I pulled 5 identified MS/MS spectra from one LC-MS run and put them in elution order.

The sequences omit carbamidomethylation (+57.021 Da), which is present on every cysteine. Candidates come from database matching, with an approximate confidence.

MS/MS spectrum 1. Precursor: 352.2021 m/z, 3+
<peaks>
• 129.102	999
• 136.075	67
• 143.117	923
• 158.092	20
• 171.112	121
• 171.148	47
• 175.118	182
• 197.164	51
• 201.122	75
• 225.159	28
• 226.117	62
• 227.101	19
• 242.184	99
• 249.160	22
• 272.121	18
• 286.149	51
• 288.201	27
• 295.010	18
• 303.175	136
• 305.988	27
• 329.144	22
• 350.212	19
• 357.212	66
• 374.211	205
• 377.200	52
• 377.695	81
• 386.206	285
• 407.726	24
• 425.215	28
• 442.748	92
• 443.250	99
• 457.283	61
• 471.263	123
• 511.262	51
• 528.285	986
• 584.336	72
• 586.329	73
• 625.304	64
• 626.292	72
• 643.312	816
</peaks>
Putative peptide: GLLKDGPAQR
Confidence in the match: 99%
Ions assigned: [(143.117, "a2"), (158.092, "y1-NH3"), (171.112, "b2"), (175.118, "y1"), (226.117, "internal GPA"), (242.184, "internal LK"), (286.149, "y2-NH3"), (303.175, "y2"), (357.212, "internal LKD"), (374.211, "y3"), (377.200, "y7-H2O 2+"), (377.695, "y7-NH3 2+"), (386.206, "y7 2+"), (442.748, "y8 2+"), (443.250, "y8 2+ M+1"), (471.263, "y4"), (511.262, "y5-NH3"), (528.285, "y5"), (584.336, "b6"), (625.304, "y6-H2O"), (643.312, "y6")]

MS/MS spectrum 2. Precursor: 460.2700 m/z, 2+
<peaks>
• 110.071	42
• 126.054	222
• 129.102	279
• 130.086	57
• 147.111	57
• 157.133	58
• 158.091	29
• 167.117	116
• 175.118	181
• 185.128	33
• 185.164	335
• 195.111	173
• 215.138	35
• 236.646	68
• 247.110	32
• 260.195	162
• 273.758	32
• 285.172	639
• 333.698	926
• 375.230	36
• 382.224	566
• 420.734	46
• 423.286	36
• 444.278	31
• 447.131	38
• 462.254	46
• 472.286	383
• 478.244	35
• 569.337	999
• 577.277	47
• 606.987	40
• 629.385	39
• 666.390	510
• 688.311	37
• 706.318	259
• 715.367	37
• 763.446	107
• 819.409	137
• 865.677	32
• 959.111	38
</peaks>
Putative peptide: [Carbamyl]-LPPPPDIK
Confidence in the match: 90%
Ions assigned: [(129.102, "a1"), (130.086, "y1-NH3"), (147.111, "y1"), (236.646, "y4 2+"), (260.195, "y2"), (285.172, "y5 2+"), (333.698, "y6 2+"), (375.230, "y3"), (382.224, "y7 2+"), (472.286, "y4"), (569.337, "y5"), (666.390, "y6"), (763.446, "y7")]

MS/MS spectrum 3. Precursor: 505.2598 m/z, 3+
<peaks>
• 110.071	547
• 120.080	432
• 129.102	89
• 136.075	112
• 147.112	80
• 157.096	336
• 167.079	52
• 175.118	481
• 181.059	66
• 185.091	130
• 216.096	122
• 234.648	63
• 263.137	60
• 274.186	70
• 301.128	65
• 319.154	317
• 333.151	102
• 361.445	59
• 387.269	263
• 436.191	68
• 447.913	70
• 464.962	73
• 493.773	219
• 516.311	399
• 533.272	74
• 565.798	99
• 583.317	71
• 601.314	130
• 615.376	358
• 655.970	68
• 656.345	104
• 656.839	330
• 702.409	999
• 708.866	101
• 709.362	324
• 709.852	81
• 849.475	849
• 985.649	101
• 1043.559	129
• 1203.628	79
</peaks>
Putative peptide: PSQASGHFSVELVR
Confidence in the match: 99%
Ions assigned: [(110.071, "immonium H"), (120.080, "immonium F"), (157.096, "a2"), (167.079, "b2-H2O"), (175.118, "y1"), (185.091, "b2"), (216.096, "internal SQ"), (274.186, "y2"), (333.151, "b7 2+"), (387.269, "y3"), (493.773, "y8 2+"), (516.311, "y4"), (565.798, "y10 2+"), (601.314, "y11 2+"), (615.376, "y5"), (656.345, "y12-H2O 2+"), (656.839, "y12-NH3 2+"), (702.409, "y6"), (708.866, "y13 2+"), (849.475, "y7"), (1043.559, "y9")]

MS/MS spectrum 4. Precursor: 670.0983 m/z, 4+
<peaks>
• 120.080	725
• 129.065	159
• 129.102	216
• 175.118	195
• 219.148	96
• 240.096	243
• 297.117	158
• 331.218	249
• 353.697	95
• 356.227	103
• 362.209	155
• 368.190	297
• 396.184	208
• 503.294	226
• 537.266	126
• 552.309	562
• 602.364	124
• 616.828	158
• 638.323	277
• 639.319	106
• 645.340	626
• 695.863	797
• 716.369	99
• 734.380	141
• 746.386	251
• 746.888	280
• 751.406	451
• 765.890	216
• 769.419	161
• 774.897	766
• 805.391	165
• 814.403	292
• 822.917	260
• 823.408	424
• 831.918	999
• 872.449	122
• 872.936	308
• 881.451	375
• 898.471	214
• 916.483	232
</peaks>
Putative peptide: EQGVKNIFVNGTTGEGLSLSVSERR
Confidence in the match: 99%
Ions assigned: [(120.080, "immonium F"), (175.118, "y1"), (240.096, "b2-H2O"), (297.117, "b3-H2O"), (331.218, "y2"), (356.227, "internal KNI"), (396.184, "b4-H2O"), (503.294, "internal KNIF"), (552.309, "y10 2+"), (616.828, "y11 2+"), (638.323, "b6-H2O"), (645.340, "y12 2+"), (695.863, "y13 2+"), (716.369, "y6-NH3"), (746.386, "y14 2+"), (746.888, "y14 2+ M+1"), (751.406, "b7-H2O"), (765.890, "y15-H2O 2+"), (769.419, "b7"), (774.897, "y15 2+"), (822.917, "y16-H2O 2+"), (823.408, "y16-NH3 2+"), (831.918, "y16 2+"), (872.449, "y17-H2O 2+"), (872.936, "b17 2+"), (881.451, "y17 2+"), (898.471, "b8-H2O"), (916.483, "b8")]

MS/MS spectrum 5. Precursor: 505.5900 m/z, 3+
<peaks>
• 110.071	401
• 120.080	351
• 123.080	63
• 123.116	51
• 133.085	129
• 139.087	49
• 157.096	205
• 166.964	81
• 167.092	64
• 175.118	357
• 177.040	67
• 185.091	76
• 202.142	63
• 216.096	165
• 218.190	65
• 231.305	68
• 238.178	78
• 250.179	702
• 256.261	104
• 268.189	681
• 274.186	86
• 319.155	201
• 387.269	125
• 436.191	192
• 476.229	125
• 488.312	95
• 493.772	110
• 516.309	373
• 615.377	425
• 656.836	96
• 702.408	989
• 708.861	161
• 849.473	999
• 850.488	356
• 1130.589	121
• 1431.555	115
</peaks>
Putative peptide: PSQASGHFSVELVR at M+1
Confidence in the match: 85%
Ions assigned: [(110.071, "immonium H"), (120.080, "immonium F"), (157.096, "a2"), (175.118, "y1"), (185.091, "b2"), (216.096, "internal SQ"), (274.186, "y2"), (387.269, "y3"), (493.772, "y8 2+"), (516.309, "y4"), (615.377, "y5"), (656.836, "y12-NH3 2+"), (702.408, "y6"), (708.861, "y13 2+"), (849.473, "y7"), (1130.589, "y10")]

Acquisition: In terms of species, the sample is from Homo sapiens. Enzyme used for proteolysis: trypsin. Fragmented using HCD.